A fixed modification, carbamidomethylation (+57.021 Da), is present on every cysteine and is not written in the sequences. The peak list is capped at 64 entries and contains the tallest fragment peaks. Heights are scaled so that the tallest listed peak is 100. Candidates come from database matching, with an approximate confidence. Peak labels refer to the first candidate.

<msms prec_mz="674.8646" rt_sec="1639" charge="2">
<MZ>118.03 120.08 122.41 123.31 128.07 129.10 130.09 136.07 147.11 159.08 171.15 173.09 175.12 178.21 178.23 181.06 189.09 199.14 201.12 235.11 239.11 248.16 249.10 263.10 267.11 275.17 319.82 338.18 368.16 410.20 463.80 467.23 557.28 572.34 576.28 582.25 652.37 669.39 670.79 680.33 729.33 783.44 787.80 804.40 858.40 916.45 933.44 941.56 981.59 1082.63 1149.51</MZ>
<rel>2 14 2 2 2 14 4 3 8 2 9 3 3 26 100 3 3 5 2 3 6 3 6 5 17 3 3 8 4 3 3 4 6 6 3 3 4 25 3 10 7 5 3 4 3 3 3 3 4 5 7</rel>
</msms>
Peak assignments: y(1) 147.11, y(5) 572.34, y(6) 669.39, y(7) 783.44, y(9) 981.59, y(10) 1082.63, b(2) 267.11, b(3) 368.16, b(4) 467.23, b(6) 680.33, y(1)-H2O 129.10, y(1)-NH3 130.09, y(6)-NH3 652.37, b(2)-H2O 249.10, a(2) 239.11, internal-PPNT 410.20
Proposed sequence: HETVVNPPNTIK
Confidence: 99%
Alternatives: nothing close
Molecular formula: C59H97N17O19 | Theoretical neutral mass: 1347.7147 Da | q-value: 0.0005 | Cleavage: one end was not made by the enzyme

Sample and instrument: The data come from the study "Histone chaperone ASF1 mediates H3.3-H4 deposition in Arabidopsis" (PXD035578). The biological material was derived from Arabidopsis thaliana. Recorded for this sample: strain: Col-0; method: IP-MS, 140 min gradient, Orbitrap. Proteolysis: trypsin. The technique used to fragment the peptides was HCD.